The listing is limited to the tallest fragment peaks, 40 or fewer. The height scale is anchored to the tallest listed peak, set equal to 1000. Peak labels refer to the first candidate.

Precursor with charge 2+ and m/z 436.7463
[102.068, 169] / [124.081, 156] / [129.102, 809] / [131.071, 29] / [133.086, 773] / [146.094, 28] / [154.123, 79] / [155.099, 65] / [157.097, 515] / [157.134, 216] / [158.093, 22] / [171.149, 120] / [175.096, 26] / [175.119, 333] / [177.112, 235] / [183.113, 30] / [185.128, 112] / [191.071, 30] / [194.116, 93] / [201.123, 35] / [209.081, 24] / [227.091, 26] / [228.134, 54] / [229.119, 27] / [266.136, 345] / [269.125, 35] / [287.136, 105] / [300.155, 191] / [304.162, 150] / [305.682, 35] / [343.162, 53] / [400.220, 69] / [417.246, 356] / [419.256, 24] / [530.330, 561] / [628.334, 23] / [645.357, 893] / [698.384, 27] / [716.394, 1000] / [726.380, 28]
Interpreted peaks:
a1: 129.102
b1: 157.097
y1-NH3: 158.093
y1: 175.119
int DL-CO: 201.123
b2: 228.134
int DL: 229.119
y2-NH3: 287.136
int ADL: 300.155
y2: 304.162
b3: 343.162
y3-NH3: 400.220
y3: 417.246
y4: 530.330
y5-NH3: 628.334
y5: 645.357
y6: 716.394
Call: (+43.01)-LADLIER
Assignment confidence: 90%
Modifications: carbamylation on the N-terminus | Chemical formula: C37H65N11O13 | Intensity explained: 66% | Bond coverage: 6 of 6 | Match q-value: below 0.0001 | Measured neutral mass: 871.478 Da | Order taken from the database: none

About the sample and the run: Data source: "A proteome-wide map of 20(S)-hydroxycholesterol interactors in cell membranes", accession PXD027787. Organism of origin: Mus musculus. Sample conditions: strain: NIH3T3; material: cell lysate; extract: biotinylated 20(S)-hydroxycholesterol probe pulldown. Protease used: trypsin. Fragmentation | HCD.